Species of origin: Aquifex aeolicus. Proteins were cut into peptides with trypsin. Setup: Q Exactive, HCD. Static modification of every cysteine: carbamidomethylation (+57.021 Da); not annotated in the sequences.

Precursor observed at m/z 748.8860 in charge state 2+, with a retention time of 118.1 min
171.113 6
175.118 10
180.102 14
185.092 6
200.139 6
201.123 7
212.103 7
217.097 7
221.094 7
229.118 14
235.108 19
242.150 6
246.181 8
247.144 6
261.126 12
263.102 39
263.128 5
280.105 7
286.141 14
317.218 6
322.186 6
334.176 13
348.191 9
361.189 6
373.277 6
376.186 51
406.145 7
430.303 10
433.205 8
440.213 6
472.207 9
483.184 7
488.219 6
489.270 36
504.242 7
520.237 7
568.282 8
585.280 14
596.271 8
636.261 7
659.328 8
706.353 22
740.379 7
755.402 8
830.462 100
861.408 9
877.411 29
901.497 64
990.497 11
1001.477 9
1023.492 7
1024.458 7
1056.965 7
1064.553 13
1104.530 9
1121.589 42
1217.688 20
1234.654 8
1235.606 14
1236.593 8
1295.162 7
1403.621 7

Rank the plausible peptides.
- FDLGYAPSSEALVK (near certain, 99%)

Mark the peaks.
{"171.113": "internal LG", "185.092": "internal PS", "201.123": "internal DL-CO", "221.094": "internal GY", "229.118": "internal DL", "235.108": "a2+", "246.181": "y2+", "263.102": "b2+", "286.141": "internal DLG", "334.176": "internal LGY", "348.191": "a3+", "376.186": "b3+", "430.303": "y4+", "433.205": "b4+", "472.207": "internal PSSEA", "596.271": "b5+", "740.379": "precursor-NH3++", "830.462": "y8+", "901.497": "y9+", "1064.553": "y10+", "1121.589": "y11+", "1234.654": "y12+"}